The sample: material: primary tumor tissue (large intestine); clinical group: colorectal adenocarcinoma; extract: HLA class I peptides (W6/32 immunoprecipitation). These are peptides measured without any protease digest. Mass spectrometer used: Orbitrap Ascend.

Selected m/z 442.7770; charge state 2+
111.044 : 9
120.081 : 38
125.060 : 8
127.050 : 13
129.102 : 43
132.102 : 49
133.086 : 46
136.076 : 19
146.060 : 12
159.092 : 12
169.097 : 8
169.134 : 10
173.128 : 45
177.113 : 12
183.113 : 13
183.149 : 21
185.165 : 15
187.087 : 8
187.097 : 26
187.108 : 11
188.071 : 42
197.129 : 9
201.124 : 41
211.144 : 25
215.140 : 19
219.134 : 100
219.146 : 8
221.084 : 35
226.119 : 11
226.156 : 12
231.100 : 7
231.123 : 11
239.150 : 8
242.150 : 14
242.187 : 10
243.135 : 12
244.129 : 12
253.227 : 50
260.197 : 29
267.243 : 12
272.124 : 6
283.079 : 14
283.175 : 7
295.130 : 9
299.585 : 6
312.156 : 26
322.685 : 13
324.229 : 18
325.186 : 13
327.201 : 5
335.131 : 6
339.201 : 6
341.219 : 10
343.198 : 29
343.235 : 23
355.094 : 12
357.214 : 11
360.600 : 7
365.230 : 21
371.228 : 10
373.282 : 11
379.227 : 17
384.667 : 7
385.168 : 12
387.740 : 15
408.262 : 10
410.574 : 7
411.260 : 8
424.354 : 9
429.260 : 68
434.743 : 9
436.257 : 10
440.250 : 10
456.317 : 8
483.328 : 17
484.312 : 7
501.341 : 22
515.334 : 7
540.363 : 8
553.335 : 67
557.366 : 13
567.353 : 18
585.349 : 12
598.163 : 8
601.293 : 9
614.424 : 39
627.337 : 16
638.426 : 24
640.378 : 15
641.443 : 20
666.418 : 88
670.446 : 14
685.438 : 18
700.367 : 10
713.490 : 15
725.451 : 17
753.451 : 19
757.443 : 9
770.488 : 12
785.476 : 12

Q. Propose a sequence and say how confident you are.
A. KDVPLISL, 0.98

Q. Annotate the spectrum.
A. 132.102 y(1); 201.124 y(2)-H2O; 219.134 y(2); 226.119 b(2)-H2O; 244.129 b(2); 312.156 int(DVP); 324.229 int(PLI); 325.186 b(3)-H2O; 343.198 b(3); 411.260 int(PLIS); 440.250 b(4); 553.335 b(5); 638.426 a(6); 666.418 b(6); 725.451 a(7); 753.451 b(7)